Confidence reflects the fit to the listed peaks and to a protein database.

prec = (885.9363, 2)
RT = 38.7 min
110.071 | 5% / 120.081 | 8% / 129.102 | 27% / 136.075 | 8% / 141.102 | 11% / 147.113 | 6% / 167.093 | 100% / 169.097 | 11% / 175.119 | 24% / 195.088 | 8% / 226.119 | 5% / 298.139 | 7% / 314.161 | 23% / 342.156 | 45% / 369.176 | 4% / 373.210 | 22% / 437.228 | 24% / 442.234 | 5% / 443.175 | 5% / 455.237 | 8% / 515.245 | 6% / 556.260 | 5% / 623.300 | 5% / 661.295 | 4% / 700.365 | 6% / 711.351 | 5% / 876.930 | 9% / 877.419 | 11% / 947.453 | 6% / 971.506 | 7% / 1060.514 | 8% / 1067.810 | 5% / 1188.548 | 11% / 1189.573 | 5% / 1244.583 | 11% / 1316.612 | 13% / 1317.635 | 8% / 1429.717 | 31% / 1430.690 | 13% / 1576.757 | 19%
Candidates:
* H[+57.0215]FLQQATQVNAWDR 0.30
* [+57.0215]-HFLQQATQVNAWDR 0.05
Measured neutral mass: 1769.858 Da
Fragment annotation for the leading candidate: 175.119 y1 | 661.295 y5 | 1060.514 y9 | 1188.548 y10 | 1316.612 y11 | 1429.717 y12 | 1576.757 y13 | 342.156 b2 | 455.237 b3 | 711.351 b5 | 437.228 b3-H2O | 167.093 a1 | 314.161 a2 | 876.930 parent-H2O 2+ | 877.419 parent-NH3 2+ | 110.071 imm(H) | 120.081 imm(F)

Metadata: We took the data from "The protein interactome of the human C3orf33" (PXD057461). The sample was prepared from Homo sapiens. The sample: strain: U2OS; material: cells; genotype: stable expression of 3xFlag-tagged C3orf33; treatment: anti-Flag affinity purification; medium: DMEM high glucose with 10% FBS; extract: anti-Flag bead eluate (3xFlag peptide competition). Protein digestion was performed with trypsin. Measured on Q Exactive.